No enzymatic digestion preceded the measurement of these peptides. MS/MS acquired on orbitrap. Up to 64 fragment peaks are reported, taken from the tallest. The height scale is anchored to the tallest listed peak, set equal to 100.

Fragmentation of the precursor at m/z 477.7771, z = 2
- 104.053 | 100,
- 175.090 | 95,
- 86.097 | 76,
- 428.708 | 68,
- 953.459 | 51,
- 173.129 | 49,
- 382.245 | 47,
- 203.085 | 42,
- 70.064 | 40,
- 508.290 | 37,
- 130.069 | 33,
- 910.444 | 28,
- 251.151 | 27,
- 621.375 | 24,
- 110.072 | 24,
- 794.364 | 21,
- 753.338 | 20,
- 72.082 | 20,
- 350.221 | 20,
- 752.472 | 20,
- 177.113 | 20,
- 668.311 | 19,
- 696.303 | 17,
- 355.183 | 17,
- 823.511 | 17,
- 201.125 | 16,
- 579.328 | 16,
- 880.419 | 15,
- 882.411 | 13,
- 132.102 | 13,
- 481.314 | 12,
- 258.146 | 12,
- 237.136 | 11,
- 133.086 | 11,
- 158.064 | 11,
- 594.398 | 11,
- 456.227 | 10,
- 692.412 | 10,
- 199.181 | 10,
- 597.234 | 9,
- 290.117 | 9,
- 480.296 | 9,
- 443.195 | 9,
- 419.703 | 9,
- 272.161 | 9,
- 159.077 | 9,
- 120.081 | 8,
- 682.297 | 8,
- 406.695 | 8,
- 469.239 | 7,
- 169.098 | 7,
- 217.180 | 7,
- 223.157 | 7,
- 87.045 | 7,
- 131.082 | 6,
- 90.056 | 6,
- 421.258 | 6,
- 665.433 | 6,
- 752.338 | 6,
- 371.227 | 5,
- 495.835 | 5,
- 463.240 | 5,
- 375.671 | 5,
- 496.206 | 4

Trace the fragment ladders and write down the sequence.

The precursor m/z of 477.7771 at charge 2+ translates to a neutral mass of 953.540 Da.

Starting from water plus a proton (19.018), the y series reads from the C-terminus:
y1 132.102: +113.084 = L/I
y3 382.245: +250.143 = tentatively H + L/I, order unknown
y4 481.314: +99.069 = V
y5 594.398: +113.084 = L/I
y6 665.433: +71.035 = A
y7 752.472: +87.039 = S
y8 823.511: +71.039 = A
Interval from the last y ion to the full peptide (MH+): 131.04 = M

For the b series, read from the N-terminus and start from a proton (1.007):
b2 203.085: +202.078 = tentatively A + M, or C + V, or D + S, or T + T, order unknown
b3 290.117: +87.032 = S

Combined: MASALV{250.143}L. These steps give only the mass of each gap. Any L could be I.

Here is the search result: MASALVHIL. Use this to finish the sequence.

250.143 = HI (calculated 250.143)
The whole peptide comes to 953.537 Da, against 953.540 measured.

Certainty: 99%
Peak labels: 104.053 Imm-M | 175.090 a2 | 86.097 Imm-L/I | 382.245 y3 | 203.085 b2 | 110.072 Imm-H | 72.082 Imm-V | 350.221 LVH internal | 752.472 y7 | 823.511 y8 | 132.102 y1 | 481.314 y4 | 594.398 y5 | 456.227 b5-H2O | 290.117 b3 | 272.161 SAL internal | 421.258 ALVH internal | 665.433 y6 | 371.227 SALV internal